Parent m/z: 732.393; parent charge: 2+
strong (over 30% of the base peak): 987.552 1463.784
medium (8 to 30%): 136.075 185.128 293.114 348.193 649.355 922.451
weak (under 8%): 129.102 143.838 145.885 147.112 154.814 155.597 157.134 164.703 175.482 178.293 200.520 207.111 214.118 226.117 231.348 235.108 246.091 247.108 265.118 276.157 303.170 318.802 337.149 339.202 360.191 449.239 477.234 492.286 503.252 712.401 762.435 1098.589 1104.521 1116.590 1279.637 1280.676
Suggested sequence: LAYEPQLPYIEK
Match probability: 0.99
PTMs: none
Formula: C70H106N14O20
Cleavages seen: 7 of 11
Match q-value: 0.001
Species: Mus musculus
Observed mass: 1462.771 Da
Termini: one end was not made by the enzyme
Residues the ladder does not order: L1-A2, P5-Q6, P8-I10
Ions assigned:
129.102 → y1-H2O
136.075 → immonium Y
147.112 → y1
157.134 → a2
185.128 → b2
207.111 → internal AY-CO
226.117 → internal PQ
235.108 → internal AY
265.118 → internal YE-CO
276.157 → y2
293.114 → internal YE
339.202 → internal PQL
348.193 → b3
449.239 → a4
477.234 → b4
503.252 → internal PYIE
649.355 → y5
712.401 → internal PQLPYI
762.435 → y6
987.552 → y8
1098.589 → y9-H2O
1116.590 → y9
1463.784 → p

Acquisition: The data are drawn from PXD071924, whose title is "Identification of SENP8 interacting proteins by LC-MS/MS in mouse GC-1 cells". Sample species: Mus musculus. Recorded for this sample: strain: GC-1 spermatogonial cell line; material: cell lysate; extract: anti-Flag immunoprecipitation, in-gel digest. The protein sample was treated with trypsin for digestion. The instrument in this experiment was Orbitrap Fusion Lumos. Charge deconvolution was applied to those fragments whose charge was readable.